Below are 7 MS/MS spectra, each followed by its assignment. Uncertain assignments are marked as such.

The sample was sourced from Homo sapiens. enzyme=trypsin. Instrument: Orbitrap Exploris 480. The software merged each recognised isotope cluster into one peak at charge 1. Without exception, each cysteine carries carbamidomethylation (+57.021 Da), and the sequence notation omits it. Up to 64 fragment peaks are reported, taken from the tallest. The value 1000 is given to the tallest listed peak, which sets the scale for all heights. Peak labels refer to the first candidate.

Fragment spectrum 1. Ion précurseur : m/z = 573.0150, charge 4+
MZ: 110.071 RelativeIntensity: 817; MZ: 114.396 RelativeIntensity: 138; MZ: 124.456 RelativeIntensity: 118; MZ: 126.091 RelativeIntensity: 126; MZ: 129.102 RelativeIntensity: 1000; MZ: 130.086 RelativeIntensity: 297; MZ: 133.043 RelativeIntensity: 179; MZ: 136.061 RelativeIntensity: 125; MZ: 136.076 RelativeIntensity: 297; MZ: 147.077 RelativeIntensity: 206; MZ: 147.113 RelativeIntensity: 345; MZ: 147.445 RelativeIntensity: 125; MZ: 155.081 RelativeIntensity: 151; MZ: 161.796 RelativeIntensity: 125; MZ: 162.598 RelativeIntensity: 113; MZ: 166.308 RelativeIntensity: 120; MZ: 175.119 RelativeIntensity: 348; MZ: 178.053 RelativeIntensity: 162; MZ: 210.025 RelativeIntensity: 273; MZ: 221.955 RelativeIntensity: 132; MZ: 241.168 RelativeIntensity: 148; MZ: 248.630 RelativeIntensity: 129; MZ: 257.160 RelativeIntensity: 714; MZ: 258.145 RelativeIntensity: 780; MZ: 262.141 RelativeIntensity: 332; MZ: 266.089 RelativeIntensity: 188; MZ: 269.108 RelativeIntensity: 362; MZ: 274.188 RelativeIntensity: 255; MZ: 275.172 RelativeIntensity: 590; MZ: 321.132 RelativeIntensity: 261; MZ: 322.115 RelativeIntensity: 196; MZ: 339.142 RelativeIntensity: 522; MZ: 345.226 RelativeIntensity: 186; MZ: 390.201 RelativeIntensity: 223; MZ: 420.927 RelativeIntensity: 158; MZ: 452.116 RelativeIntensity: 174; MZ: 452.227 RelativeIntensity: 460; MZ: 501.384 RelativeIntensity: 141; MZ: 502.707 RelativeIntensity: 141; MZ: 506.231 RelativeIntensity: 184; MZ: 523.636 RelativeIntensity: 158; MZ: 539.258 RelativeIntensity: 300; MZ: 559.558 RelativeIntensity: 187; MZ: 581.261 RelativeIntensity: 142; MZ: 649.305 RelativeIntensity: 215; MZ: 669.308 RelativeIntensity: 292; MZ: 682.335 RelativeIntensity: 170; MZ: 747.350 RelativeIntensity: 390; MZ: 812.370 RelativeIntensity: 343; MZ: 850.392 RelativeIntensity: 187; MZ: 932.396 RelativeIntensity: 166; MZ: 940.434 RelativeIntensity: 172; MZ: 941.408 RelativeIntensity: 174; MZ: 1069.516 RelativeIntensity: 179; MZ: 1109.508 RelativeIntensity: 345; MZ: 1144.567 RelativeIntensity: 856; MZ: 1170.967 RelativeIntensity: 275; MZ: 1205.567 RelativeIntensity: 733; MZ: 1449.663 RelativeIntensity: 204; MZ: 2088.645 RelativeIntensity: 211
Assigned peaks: y1 (147.113) | y2 (275.172) | y3 (390.201) | y5 (649.305) | y6 (812.370) | y7 (941.408) | y8 (1069.516) | y10^2+ (669.308) | y12^2+ (747.350) | b3 (339.142) | b4 (452.227) | b5 (539.258) | y1-H2O (129.102) | y1-NH3 (130.086) | y2-H2O (257.160) | y2-NH3 (258.145) | b3-H2O (321.132) | b3-NH3 (322.115) | H immonium (110.071) | C(cam) immonium (133.043) | Y immonium (136.076)
Interpretation: SNHISQEGVMHKEYCVN(+0.98)QK [98%]
Molecular formula: C95H149N29O33S2
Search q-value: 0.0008
Protein: Ubiquitin carboxyl-terminal hydrolase 16 (USP16, Q9Y5T5)
Taxon: Homo sapiens

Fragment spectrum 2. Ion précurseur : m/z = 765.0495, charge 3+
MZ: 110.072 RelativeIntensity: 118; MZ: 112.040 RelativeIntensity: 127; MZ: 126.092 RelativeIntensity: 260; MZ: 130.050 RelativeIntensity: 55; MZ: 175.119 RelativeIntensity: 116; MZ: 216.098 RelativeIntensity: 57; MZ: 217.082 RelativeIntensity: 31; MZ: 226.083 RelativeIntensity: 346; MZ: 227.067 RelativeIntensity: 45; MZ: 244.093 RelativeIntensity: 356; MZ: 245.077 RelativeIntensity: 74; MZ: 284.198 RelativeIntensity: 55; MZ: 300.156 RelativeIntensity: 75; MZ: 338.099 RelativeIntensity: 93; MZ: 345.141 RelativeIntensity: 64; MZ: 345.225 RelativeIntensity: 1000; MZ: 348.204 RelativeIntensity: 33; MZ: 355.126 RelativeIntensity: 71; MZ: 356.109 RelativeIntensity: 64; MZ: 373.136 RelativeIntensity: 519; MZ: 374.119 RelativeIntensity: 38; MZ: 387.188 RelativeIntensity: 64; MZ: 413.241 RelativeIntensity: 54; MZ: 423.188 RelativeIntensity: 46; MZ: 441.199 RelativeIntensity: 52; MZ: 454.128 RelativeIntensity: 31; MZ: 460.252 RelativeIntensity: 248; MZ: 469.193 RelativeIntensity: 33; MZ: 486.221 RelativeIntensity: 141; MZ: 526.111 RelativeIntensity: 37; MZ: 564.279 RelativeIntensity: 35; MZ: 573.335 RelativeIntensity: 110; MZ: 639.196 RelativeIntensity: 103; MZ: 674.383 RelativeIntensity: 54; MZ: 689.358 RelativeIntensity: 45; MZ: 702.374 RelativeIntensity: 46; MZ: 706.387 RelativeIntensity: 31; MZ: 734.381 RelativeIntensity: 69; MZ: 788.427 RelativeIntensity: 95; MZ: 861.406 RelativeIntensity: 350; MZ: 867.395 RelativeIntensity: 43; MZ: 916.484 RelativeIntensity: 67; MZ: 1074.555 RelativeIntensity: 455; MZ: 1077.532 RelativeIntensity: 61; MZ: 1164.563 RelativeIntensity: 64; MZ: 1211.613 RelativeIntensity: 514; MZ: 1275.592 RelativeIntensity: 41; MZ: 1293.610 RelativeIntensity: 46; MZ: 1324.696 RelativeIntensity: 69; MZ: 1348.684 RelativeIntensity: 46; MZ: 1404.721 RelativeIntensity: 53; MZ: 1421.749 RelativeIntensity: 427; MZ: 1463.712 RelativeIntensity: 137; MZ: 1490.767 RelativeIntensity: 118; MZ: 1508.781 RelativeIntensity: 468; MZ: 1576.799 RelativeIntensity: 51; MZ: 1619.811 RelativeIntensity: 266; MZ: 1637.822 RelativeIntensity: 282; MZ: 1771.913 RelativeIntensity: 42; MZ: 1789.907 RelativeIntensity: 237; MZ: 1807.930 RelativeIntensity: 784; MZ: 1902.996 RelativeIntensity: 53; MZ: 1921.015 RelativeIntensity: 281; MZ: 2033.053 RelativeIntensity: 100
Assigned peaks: y12 (1490.767)
Interpretation: EQQATDQRSNIRDNVEM(+15.99)IK selected as M+2 [45%] / TEEHTTILRPSYTGLSSSSAR [5%]

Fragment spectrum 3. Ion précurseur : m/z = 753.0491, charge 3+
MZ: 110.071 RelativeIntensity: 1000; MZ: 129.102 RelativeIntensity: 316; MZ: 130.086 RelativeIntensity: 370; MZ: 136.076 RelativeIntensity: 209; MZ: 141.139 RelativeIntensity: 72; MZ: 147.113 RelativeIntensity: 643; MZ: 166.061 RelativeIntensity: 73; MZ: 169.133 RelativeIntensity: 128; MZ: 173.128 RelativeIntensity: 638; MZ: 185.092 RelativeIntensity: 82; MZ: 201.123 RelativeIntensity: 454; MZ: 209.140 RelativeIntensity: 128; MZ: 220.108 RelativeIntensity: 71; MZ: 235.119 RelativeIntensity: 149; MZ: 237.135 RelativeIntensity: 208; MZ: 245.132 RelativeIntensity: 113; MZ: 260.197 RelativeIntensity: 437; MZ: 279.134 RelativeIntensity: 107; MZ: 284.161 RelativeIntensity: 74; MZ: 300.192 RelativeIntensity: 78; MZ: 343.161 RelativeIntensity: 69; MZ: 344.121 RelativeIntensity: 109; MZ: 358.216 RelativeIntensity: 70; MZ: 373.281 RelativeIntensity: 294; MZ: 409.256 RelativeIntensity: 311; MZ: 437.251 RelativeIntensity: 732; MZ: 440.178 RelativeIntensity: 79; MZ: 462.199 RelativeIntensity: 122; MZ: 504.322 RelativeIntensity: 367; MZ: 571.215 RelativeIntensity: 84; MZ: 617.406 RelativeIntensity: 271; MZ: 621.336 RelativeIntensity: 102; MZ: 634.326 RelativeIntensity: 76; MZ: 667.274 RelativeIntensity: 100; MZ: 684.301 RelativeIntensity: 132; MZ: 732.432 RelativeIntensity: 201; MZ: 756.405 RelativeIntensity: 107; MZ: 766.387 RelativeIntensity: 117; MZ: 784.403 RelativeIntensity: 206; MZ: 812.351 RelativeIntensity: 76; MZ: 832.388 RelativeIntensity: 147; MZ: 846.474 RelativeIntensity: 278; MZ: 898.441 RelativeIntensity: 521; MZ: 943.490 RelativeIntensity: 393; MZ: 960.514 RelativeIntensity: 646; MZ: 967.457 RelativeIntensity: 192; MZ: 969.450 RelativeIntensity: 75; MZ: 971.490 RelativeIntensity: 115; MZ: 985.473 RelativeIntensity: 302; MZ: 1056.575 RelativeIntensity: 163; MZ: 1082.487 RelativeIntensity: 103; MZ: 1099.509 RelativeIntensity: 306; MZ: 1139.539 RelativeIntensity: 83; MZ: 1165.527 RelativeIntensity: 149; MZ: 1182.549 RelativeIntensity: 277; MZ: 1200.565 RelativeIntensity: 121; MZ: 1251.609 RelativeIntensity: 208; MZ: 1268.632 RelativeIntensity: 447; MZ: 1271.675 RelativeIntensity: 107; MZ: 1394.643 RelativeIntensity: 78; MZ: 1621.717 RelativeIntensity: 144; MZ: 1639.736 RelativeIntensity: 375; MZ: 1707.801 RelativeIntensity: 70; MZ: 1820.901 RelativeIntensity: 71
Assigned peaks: y1 (147.113) | y2 (260.197) | y6 (732.432) | y15 (1820.901) | b2 (237.135) | b4 (437.251) | y1-H2O (129.102) | y1-NH3 (130.086) | a2 (209.140) | a4 (409.256) | H immonium (110.071) | Y immonium (136.076)
Interpretation: VHSIEYENETLN(-17.03)LENTKLK [20%] / VHSIEYEN(-17.03)ETLNLENTKLK [15%]

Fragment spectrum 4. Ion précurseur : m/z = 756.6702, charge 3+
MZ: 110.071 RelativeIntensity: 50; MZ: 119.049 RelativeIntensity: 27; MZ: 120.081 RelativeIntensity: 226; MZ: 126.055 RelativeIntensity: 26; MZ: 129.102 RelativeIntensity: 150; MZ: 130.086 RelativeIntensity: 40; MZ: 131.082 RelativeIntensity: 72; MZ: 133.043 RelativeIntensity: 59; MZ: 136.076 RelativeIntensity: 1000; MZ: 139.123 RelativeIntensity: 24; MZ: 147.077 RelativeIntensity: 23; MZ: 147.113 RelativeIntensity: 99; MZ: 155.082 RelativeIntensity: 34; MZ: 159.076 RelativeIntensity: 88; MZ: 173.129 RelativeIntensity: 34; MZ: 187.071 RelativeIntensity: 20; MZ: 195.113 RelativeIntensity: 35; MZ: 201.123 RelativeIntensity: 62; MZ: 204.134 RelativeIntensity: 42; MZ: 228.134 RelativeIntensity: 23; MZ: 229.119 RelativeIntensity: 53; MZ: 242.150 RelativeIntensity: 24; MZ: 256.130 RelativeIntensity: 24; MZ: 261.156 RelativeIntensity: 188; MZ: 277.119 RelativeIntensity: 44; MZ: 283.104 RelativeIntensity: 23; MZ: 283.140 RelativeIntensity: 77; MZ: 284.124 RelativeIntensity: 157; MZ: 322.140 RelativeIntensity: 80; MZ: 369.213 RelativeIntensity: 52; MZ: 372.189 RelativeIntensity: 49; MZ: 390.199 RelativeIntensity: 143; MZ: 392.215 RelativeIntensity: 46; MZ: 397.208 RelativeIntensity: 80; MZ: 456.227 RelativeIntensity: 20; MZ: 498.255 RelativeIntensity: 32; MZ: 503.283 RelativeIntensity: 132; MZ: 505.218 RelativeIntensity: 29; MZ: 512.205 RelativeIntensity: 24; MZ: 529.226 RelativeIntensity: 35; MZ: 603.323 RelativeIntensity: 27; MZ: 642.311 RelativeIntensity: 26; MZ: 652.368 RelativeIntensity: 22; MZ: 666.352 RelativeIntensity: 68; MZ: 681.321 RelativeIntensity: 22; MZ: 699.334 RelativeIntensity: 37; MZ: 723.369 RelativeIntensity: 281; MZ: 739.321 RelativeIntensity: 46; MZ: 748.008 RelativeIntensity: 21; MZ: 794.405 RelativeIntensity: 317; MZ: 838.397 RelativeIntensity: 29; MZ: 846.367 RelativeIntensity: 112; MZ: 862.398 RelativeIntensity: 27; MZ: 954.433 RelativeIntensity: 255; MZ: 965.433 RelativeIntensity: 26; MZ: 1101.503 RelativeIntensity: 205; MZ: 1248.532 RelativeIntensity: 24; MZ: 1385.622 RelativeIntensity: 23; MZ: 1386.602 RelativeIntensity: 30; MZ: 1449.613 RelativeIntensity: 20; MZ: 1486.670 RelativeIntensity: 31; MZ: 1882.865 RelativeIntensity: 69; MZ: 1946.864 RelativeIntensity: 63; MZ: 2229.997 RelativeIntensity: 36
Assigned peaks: y1 (147.113) | y2 (204.134) | y3 (261.156) | y3^2+ (131.082) | y4 (390.199) | y5 (503.283) | y6 (666.352) | y7 (723.369) | y8 (794.405) | y9 (954.433) | y10 (1101.503) | y11 (1248.532) | y13 (1449.613) | y18 (1946.864) | b2 (159.076) | b3 (322.140) | y1-H2O (129.102) | y1-NH3 (130.086) | y4-H2O (372.189) | y13-CH4SO (1385.622) | y14-CH4SO (1486.670) | y18-CH4SO (1882.865) | internal PG (155.082) | internal GQ(+0.98) (187.071) | internal PGQ(+0.98) (284.124) | internal PGQ(+0.98)I (397.208) | internal PGQ(+0.98)IT (498.255) | F immonium (120.081) | C(cam) immonium (133.043) | Y immonium (136.076)
Interpretation: SAYPGQ(+0.98)ITSNM(+15.99)FCAGYLEGGK [70%] / SAYPGQITSN(+0.98)M(+15.99)FCAGYLEGGK [20%]
Protein: Serine protease 1 (PRSS1, P00760)
Taxon: Bos taurus

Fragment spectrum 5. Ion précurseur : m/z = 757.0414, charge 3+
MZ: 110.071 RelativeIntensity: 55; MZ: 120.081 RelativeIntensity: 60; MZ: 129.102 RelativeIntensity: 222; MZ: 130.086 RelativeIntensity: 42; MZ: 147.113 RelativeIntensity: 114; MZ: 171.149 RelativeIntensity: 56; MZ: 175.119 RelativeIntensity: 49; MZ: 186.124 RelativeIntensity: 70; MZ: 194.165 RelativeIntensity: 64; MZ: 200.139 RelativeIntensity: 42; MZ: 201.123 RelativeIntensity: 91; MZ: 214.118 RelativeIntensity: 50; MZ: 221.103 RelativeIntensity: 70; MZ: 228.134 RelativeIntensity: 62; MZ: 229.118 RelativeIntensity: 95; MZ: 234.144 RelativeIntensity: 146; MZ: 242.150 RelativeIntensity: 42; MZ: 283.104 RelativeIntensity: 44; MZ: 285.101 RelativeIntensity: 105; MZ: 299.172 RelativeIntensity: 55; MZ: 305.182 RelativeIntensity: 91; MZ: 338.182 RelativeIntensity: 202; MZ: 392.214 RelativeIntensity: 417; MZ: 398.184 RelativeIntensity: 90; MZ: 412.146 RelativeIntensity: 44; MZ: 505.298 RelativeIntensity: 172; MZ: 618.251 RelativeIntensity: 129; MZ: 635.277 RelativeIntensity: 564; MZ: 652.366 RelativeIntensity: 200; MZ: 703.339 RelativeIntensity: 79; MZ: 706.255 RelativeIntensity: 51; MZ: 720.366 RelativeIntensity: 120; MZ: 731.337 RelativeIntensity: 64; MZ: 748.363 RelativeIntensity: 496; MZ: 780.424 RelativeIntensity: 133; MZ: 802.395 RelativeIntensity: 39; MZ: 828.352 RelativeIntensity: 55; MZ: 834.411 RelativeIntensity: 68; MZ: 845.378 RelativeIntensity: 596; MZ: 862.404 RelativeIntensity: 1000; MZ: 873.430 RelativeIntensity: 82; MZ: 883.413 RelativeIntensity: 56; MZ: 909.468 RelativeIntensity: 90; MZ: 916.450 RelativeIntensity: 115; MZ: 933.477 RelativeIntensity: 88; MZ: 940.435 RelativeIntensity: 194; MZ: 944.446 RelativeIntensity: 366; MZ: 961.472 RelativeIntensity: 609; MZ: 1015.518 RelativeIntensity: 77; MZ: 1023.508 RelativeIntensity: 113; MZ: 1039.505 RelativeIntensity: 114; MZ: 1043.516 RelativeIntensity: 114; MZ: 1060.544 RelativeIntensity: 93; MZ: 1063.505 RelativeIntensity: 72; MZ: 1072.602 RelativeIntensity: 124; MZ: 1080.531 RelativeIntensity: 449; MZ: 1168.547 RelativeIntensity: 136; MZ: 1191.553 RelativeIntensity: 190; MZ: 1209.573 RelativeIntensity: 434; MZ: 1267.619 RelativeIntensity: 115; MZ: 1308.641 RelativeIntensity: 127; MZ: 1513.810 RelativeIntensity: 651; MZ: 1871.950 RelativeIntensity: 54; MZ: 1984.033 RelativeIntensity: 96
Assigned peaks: y1 (175.119) | y2 (338.182) | y7 (883.413) | y8 (940.435) | y9 (1039.505) | y10 (1168.547) | y11 (1267.619) | y18 (1984.033) | b2 (285.101) | b3 (398.184) | b7 (802.395) | b8 (873.430) | b2-CH4SO (221.103) | H immonium (110.071)
Interpretation: M(+15.99)HLYLGAAKVEVGTEVTDYR selected as M+1 [90%]
Molecular formula: C100H158N26O32S
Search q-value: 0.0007
Protein: Acetyl-CoA carboxylase 1 (ACACA, Q13085)
Taxon: Homo sapiens

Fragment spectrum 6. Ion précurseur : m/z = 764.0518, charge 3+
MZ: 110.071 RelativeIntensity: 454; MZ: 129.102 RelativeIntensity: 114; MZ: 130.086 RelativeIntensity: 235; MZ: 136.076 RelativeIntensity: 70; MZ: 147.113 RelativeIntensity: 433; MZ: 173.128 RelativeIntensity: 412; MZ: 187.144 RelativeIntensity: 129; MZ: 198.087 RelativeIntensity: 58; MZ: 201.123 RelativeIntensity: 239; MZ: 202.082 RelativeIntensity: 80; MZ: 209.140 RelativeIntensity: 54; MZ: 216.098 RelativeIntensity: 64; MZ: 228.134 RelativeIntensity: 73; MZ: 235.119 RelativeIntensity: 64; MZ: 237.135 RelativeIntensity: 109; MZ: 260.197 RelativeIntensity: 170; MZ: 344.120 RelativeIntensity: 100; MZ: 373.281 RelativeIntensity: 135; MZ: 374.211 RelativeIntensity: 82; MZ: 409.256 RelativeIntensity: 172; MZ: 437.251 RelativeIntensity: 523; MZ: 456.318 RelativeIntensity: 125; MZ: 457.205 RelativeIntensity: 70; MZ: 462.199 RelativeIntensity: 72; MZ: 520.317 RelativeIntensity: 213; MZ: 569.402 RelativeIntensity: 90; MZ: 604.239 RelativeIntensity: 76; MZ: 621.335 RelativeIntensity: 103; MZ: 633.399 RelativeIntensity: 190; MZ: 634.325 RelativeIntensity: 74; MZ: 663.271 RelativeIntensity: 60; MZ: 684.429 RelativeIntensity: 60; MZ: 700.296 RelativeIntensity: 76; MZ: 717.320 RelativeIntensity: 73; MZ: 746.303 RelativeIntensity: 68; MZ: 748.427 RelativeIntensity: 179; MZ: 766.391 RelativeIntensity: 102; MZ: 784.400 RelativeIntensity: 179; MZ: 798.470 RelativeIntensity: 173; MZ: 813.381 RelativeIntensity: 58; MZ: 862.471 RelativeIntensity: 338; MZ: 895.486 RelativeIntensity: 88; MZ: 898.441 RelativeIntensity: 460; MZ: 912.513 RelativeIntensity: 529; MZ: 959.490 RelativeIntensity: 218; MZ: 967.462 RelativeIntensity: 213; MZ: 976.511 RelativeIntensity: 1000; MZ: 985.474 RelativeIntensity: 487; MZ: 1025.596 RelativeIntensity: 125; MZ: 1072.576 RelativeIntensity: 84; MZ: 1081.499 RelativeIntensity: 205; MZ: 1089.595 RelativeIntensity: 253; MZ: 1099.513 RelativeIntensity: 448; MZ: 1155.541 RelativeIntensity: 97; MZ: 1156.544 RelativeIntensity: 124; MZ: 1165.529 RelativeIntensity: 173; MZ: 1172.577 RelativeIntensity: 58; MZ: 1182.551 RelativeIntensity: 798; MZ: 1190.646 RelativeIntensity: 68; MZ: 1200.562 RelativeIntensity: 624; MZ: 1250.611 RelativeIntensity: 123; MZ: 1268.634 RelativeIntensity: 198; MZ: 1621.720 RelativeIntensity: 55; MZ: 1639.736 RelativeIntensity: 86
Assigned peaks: y1 (147.113) | y2 (260.197) | b7 (862.471) | b8 (976.511) | b9 (1089.595) | y1-H2O (129.102) | y1-NH3 (130.086) | b8-NH3 (959.490) | b9-NH3 (1072.576) | a2 (216.098) | Y immonium (136.076)
Interpretation: ENTKLYLNLLEM(+15.99)EYSGDLK selected as M+1 [80%]

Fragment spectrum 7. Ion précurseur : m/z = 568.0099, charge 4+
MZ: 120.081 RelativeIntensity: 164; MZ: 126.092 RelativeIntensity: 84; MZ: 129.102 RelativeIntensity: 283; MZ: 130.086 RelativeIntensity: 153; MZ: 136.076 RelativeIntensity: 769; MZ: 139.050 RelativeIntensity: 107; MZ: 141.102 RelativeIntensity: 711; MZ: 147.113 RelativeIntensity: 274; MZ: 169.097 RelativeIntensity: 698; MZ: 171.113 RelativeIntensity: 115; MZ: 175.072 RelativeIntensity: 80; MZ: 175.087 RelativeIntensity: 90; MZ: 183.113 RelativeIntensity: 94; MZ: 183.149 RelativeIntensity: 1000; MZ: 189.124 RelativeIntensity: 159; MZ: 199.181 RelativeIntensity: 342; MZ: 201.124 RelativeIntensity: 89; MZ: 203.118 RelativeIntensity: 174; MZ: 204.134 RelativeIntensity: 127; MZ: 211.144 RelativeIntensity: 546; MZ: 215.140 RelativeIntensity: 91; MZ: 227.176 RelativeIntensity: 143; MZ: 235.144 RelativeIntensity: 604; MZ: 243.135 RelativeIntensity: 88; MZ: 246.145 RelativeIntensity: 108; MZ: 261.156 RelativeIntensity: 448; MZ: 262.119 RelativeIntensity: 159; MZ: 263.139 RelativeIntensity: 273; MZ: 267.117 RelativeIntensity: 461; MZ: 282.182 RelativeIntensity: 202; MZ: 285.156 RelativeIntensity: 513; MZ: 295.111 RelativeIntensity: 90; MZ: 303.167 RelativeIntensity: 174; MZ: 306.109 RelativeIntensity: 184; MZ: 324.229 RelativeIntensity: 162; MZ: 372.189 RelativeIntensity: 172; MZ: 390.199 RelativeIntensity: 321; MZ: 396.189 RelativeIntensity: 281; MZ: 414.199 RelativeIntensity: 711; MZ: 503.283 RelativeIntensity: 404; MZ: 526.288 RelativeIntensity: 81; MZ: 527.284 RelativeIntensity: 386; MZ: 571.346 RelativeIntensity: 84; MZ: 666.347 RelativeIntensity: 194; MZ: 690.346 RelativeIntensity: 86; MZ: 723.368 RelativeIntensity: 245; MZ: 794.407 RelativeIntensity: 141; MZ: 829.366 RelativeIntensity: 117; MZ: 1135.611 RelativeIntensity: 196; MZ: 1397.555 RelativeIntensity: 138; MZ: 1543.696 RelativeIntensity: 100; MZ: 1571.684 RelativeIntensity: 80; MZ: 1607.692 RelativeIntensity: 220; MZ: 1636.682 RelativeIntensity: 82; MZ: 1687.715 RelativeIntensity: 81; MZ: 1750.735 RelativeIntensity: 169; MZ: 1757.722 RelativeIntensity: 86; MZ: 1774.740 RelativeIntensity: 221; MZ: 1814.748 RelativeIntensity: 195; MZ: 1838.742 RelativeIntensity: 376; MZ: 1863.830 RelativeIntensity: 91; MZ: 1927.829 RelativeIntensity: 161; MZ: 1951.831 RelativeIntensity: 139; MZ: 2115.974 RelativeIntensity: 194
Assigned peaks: y1 (147.113) | y2 (204.134) | y3 (261.156) | y4 (390.199) | y5 (503.283) | y6 (666.347) | y7 (723.368) | y8 (794.407) | y1-H2O (129.102) | y1-NH3 (130.086) | y4-H2O (372.189) | y20-CH4SO (2115.974) | F immonium (120.081) | Y immonium (136.076)
Interpretation: SAYPGQITSNM(+15.99)FCAGYLEGGK selected as M+2 [80%] / SAYP(+15.99)GQITSNMFCAGYLEGGK selected as M+2 [10%]
Protein: Serine protease 1 (PRSS1, P00760)
Taxon: Bos taurus